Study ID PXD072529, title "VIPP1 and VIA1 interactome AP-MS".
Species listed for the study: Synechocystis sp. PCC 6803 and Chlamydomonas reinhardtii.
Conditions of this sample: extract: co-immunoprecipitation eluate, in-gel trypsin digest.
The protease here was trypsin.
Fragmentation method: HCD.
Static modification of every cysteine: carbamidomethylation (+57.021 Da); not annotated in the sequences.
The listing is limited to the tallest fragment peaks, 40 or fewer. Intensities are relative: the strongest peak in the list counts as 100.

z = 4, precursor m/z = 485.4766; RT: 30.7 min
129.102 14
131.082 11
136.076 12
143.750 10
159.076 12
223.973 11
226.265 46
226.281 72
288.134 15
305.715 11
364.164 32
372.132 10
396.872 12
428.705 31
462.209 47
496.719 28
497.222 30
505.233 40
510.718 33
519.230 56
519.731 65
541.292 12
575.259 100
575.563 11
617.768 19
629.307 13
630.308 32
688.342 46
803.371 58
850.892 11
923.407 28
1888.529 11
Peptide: TGVHHYGGNNVDLGT[Dehydrated]ACGK (0.40); another sequence or form (0.60)
Measured neutral mass: 1937.877 Da
Fragment annotation: y1-H2O 129.10; a2 131.08; Imm-Y 136.08; b2 159.08; y6++ 288.13; y3 364.16; GT[Dehydrated]AC internal 372.13; b9++ 462.21; b10-NH3++ 510.72; b10++ 519.23; b10++ isotope 519.73; y6 575.26; b12-NH3++ 617.77; y7 688.34; y8 803.37; b9 923.41